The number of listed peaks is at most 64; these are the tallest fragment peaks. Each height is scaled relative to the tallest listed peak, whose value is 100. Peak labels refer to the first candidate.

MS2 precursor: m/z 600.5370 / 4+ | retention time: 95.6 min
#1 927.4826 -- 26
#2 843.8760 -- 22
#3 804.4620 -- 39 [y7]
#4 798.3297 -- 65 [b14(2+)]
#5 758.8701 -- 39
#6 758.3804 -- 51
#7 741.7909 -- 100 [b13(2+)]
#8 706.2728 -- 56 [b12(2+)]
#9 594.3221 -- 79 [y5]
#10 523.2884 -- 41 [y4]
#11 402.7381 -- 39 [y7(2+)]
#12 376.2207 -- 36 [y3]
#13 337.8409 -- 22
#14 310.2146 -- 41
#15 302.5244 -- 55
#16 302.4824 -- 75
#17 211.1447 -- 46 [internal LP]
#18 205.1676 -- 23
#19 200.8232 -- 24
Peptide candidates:
1. KGDTFSC[Cysteinyl]MVGHEALPLAFTQK [very low]
Observed mass: 2398.119 Da

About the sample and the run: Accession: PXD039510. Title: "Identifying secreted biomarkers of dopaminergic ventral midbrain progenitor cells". Derived from Homo sapiens. Experimental condition: method: label-free LC-MS/MS, Q Exactive HF-X. Protease for the digest: trypsin. Acquired with HCD fragmentation.